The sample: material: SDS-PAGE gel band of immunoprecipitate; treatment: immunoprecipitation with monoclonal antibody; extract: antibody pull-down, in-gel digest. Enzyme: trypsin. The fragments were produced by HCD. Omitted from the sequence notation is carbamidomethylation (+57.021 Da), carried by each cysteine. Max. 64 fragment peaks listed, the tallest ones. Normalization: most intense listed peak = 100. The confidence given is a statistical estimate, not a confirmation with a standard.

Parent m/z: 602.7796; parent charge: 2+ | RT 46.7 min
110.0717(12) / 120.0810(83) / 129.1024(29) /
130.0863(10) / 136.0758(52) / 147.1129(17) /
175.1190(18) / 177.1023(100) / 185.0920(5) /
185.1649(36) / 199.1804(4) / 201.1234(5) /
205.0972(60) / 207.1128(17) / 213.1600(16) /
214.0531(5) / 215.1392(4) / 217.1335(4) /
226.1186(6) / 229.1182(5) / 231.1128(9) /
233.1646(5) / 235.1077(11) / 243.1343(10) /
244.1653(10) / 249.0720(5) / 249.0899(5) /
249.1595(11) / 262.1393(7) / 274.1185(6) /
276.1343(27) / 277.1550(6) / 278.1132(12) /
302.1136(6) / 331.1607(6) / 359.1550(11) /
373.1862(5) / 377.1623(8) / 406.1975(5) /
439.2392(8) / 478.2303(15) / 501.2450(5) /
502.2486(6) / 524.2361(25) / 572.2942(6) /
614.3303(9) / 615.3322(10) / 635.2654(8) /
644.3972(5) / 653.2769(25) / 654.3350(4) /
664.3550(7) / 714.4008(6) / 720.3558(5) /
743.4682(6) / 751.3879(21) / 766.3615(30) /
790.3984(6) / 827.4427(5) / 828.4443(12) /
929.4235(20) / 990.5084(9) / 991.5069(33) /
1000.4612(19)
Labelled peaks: 147.1129 y1, 262.1393 y2, 377.1623 y3, 524.2361 y4, 653.2769 y5, 766.3615 y6, 929.4235 y7, 1000.4612 y8, 205.0972 b2, 276.1343 b3, 129.1024 y1-H2O, 130.0863 y1-NH3, 359.1550 y3-H2O, 635.2654 y5-H2O, 177.1023 a2, 207.1128 AY-CO internal, 215.1392 IE-CO internal, 235.1077 AY internal, 243.1343 IE internal, 249.1595 YI-CO internal, 277.1550 YI internal, 406.1975 YIE internal, 120.0810 immonium F, 136.0758 immonium Y
Hits:
1. GFAYIEFS(+27.99)DK (90%)
Mods: formylation on S8; Chemical formula: C57H77N11O18; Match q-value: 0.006; Neutral mass: 1203.545 Da